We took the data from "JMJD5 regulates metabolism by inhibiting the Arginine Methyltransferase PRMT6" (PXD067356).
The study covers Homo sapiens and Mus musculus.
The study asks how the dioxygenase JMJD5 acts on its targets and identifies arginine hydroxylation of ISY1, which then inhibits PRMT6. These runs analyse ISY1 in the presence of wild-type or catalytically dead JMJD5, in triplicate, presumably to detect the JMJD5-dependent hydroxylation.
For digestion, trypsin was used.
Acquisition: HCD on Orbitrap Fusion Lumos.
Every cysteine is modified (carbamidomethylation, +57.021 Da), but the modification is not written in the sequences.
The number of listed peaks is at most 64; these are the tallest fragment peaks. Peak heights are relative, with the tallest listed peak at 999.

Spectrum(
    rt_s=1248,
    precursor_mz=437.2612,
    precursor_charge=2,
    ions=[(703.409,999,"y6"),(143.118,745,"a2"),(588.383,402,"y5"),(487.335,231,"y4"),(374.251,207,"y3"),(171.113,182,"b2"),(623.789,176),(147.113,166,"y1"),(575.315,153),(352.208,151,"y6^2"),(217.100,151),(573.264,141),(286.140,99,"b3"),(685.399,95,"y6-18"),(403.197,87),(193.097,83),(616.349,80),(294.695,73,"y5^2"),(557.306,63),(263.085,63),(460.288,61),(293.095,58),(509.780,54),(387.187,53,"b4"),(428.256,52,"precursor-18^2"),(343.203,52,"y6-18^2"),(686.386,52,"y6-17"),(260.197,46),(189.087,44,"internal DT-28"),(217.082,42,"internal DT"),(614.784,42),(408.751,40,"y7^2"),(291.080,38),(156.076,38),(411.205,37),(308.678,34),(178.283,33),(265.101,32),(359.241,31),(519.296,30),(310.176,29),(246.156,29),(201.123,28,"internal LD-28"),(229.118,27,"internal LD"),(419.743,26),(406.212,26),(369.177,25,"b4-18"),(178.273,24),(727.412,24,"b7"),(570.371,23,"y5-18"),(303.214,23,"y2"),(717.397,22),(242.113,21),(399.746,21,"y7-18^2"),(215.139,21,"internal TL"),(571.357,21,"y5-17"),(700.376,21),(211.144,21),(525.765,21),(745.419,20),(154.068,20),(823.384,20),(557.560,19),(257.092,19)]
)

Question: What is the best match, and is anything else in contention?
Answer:
1) GLDTLARK - almost certain, 99%

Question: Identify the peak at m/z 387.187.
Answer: The ion at m/z 387.187 is b4, corresponding to the first 4 residues (GLDT), charge 1+.

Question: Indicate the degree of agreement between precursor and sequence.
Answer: The error is -0.1 ppm, given a calculated m/z of 437.2613.

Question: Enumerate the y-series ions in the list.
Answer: y1, y2, y3, y4, y5, y6 and y7.

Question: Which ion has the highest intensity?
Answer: m/z: 703.409 | Ion: y6 | Description: the last 6 residues (DTLARK), charge 1+